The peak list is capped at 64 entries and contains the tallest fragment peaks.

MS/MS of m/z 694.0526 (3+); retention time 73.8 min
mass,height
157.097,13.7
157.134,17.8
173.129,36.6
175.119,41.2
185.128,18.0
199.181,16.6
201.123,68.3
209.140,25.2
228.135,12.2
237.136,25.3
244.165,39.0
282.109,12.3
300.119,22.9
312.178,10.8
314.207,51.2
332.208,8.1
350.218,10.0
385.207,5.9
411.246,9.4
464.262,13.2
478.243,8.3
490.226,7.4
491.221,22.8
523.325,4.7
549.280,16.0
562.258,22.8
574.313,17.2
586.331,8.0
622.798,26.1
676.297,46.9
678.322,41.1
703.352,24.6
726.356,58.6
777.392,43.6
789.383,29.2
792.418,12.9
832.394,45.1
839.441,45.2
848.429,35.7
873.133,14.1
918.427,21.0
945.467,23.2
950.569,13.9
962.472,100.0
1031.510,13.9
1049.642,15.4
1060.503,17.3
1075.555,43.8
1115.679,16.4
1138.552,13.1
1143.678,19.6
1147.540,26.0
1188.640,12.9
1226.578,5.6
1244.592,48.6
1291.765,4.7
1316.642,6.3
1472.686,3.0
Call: ALLGPALKDAVLELNASNDR (prob. 99%)
PTMs: none; Calculated mass: 2079.1324 Da; Precursor mass error: +1.7 ppm; Matched intensity: 20%; Source protein: Replication factor C subunit 2 (Rfc2, Q9WUK4); Species: Mus musculus; Precursor neutral mass: 2079.136 Da
Fragment annotation: 157.13 [a2+], 175.12 [y1+], 185.13 [b2+], 491.22 [y4+], 523.33 [b6+], 562.26 [y5+], 676.30 [y6+], 789.38 [y7+], 918.43 [y8+], 950.57 [b10+], 1031.51 [y9+], 1049.64 [b11+], 1291.77 [b13+], 1316.64 [y12+]
Probably mixed in: HVINFDLPSDIEEYVHR [z=3] - 237.14 [b2+], 312.18 [y2+], 350.22 [b3+], 411.25 [y3+], 464.26 [b4+], 574.31 [y4+], 703.35 [y5+], 726.36 [b6+], 832.39 [y6+], 839.44 [b7+], 1060.50 [y8+], 1138.55 [b10+], 1147.54 [y9+], 1244.59 [y10+]

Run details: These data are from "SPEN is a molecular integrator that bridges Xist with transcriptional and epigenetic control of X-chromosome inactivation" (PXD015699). This one is from Mus musculus. Experimental condition: material: nuclear extract; extract: GFP-trap immunoprecipitate. Peptides were produced with trypsin as the protease. Instrument: Q Exactive HF-X, HCD.